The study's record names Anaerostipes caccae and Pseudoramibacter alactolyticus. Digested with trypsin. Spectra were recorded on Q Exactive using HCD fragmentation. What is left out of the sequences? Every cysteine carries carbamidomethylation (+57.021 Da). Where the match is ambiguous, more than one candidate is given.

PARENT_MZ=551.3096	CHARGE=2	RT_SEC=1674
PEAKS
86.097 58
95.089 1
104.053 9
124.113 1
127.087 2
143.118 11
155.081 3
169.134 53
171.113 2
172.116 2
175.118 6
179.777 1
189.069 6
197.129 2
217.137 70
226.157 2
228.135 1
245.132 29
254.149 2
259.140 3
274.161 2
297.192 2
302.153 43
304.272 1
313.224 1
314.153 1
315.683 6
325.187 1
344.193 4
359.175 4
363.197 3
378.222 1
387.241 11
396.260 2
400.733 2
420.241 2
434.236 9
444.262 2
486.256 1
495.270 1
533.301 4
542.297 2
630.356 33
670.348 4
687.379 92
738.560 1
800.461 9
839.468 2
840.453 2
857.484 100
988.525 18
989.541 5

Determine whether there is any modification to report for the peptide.
No.

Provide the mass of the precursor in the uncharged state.
It comes to 1100.605 Da, via (m/z − 1.00728) × 2.

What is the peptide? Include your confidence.
IMGIGPVASTR (99%)

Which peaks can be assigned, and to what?
- 86.10: immonium L/I
- 104.05: immonium M
- 127.09: int. GP-CO
- 143.12: int. GI-CO
- 155.08: int. GP
- 169.13: int. PV-CO
- 171.11: int. GI
- 175.12: y1
- 189.07: int. MG
- 197.13: int. PV
- 217.14: a2
- 228.14: int. GIG
- 245.13: b2
- 254.15: int. GPV
- 259.14: y2-NH3
- 274.16: a3
- 302.15: b3
- 315.68: y6^2
- 325.19: int. GIGP
- 344.19: y7^2
- 359.18: int. MGIG
- 363.20: y3
- 400.73: y8^2
- 420.24: y9-H2O^2
- 434.24: y4
- 486.26: y10-NH3^2
- 533.30: y5
- 542.30: prec-H2O^2
- 630.36: y6
- 670.35: y7-NH3
- 687.38: y7
- 800.46: y8
- 839.47: y9-H2O
- 840.45: y9-NH3
- 857.48: y9
- 988.53: y10

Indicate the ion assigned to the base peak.
m/z 857.484 = y9; the last 9 residues (GIGPVASTR), charge 1+.

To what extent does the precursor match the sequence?
m/z calculated: 551.3079. Resulting error: +3.1 ppm.

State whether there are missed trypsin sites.
No missed cleavages.

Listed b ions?
b2 and b3.